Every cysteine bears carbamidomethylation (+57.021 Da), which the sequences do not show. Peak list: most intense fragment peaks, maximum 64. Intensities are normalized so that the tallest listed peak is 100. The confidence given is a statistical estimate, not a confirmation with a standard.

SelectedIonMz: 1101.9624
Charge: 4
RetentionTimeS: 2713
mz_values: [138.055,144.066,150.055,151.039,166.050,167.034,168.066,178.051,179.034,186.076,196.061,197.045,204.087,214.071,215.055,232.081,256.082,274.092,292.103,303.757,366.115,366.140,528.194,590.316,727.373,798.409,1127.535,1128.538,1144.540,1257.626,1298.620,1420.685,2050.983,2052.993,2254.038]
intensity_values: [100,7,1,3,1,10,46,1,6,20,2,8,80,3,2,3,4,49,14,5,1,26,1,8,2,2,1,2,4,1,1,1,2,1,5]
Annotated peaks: no assignments
Suggested sequence: unassigned
Neutral mass: 4403.820 Da

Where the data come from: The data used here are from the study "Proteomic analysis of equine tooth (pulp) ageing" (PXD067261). The sample derives from Equus caballus. The sample: material: dental pulp of cheek tooth; extract: guanidine hydrochloride extract. The enzyme used for digestion was trypsin. MS used: Q Exactive HF.